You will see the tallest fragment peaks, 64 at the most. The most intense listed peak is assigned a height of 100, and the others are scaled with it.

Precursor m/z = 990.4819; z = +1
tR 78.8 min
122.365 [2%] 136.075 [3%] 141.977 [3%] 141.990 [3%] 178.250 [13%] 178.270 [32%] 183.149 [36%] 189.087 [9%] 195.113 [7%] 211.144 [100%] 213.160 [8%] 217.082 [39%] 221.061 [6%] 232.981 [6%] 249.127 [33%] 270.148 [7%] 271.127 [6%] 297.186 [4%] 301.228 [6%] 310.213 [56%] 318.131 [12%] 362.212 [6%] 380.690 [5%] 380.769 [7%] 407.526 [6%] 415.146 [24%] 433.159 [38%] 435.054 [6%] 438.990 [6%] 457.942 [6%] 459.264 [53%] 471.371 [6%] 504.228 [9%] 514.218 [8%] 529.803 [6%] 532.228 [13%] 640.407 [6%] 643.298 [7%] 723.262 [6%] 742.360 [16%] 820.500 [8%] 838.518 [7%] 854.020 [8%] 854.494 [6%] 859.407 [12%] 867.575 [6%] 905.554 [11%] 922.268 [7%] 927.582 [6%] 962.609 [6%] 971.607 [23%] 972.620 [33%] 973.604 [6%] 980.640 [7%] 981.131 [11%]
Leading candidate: SETDVPLVM
Confidence: 99%
Modifications: none
Theoretical neutral mass: 989.4739 Da
Precursor error: +0.7 ppm
Intensity explained: 40%
Bond coverage: 6 of 8
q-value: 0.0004
Source protein: Centrosomal protein of 295 kDa (CEP295, Q9C0D2)
Protein positions: 368-376
Species: Homo sapiens
Observed mass: 989.475 Da
Peaks accounted for:
122.365 [2%][unknown] 136.075 [3%][unknown] 141.977 [3%][unknown] 141.990 [3%][unknown] 178.250 [13%][unknown] 178.270 [32%][unknown] 183.149 [36%][unknown] 189.087 [9%][a2+] 195.113 [7%][unknown] 211.144 [100%][unknown] 213.160 [8%][unknown] 217.082 [39%][b2+] 221.061 [6%][unknown] 232.981 [6%][unknown] 249.127 [33%][y2+] 270.148 [7%][unknown] 271.127 [6%][unknown] 297.186 [4%][unknown] 301.228 [6%][unknown] 310.213 [56%][internal VPL] 318.131 [12%][b3+] 362.212 [6%][y3+] 380.690 [5%][unknown] 380.769 [7%][unknown] 407.526 [6%][unknown] 415.146 [24%][b4-H2O+] 433.159 [38%][b4+] 435.054 [6%][unknown] 438.990 [6%][unknown] 457.942 [6%][unknown] 459.264 [53%][y4+] 471.371 [6%][unknown] 504.228 [9%][a5+] 514.218 [8%][b5-H2O+] 529.803 [6%][unknown] 532.228 [13%][b5+] 640.407 [6%][unknown] 643.298 [7%][unknown] 723.262 [6%][unknown] 742.360 [16%][b7+] 820.500 [8%][unknown] 838.518 [7%][unknown] 854.020 [8%][unknown] 854.494 [6%][unknown] 859.407 [12%][unknown] 867.575 [6%][unknown] 905.554 [11%][unknown] 922.268 [7%][unknown] 927.582 [6%][unknown] 962.609 [6%][unknown] 971.607 [23%][unknown] 972.620 [33%][unknown] 973.604 [6%][unknown] 980.640 [7%][unknown] 981.131 [11%][unknown]

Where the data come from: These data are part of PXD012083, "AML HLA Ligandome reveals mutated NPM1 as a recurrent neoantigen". Organism(s): Homo sapiens. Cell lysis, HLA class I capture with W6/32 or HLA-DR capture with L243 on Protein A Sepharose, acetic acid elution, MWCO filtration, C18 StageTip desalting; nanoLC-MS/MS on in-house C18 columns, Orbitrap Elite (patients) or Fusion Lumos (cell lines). The sample: clinical group: acute myeloid leukemia; extract: HLA-bound peptides (immunoprecipitation). The peptides went into the measurement without being digested by a protease. Fragmentation | HCD.